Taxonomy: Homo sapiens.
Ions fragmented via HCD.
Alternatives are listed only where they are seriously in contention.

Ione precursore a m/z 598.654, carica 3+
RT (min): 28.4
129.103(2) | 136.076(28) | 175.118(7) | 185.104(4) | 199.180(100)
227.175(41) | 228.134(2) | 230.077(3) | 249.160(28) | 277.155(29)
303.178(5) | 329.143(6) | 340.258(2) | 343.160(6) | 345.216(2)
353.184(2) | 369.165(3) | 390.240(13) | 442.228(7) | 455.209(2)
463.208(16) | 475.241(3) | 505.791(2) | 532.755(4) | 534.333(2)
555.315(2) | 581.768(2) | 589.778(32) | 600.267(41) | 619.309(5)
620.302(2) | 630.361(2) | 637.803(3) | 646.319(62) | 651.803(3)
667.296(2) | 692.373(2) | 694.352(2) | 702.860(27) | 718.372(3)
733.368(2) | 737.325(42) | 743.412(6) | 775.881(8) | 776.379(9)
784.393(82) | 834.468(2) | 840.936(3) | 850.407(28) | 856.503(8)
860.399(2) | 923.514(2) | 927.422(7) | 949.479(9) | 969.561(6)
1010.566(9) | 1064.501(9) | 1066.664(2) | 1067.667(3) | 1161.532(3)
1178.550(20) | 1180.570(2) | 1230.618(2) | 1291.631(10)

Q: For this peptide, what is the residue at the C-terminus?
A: R = arginine.

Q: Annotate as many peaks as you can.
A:
y(1) 175.12
y(2) 303.18
y(3) 463.21
y(4) 600.27
y(5) 737.33
y(5) 2+ 369.17
y(6) 850.41
y(7) 949.48
y(7) 2+ 475.24
y(8) 1064.50
y(8) 2+ 532.76
y(9) 1178.55
y(9) 2+ 589.78
y(10) 1291.63
y(10) 2+ 646.32
y(11) 2+ 702.86
y(12) 2+ 784.39
y(13) 2+ 840.94
b(2) 227.18
b(3) 390.24
y(9)-NH3 1161.53
y(10)-NH3 2+ 637.80
y(11)-NH3 2+ 694.35
y(12)-NH3 2+ 775.88
a(2) 199.18
int(IN) 228.13
int(ND) 230.08
int(IY-CO) 249.16
int(IY) 277.16
int(NDV) 329.14
int(IND) 343.16
int(INDV) 442.23
Imm-Y 136.08
y(12)-NH3 2+ iso1 776.38

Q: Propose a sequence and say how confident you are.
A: LIYLINDVLHHC[+57.0215]QR
Estimated confidence: 99%
Other contenders: none in contention

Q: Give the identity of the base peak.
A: Ion a(2) is the peak at m/z 199.180: the first 2 residues (LI), charge 1+, minus CO.

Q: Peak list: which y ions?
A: y1, y2, y3, y4, y5, y6, y7, y8, y9, y10, y11, y12 and y13.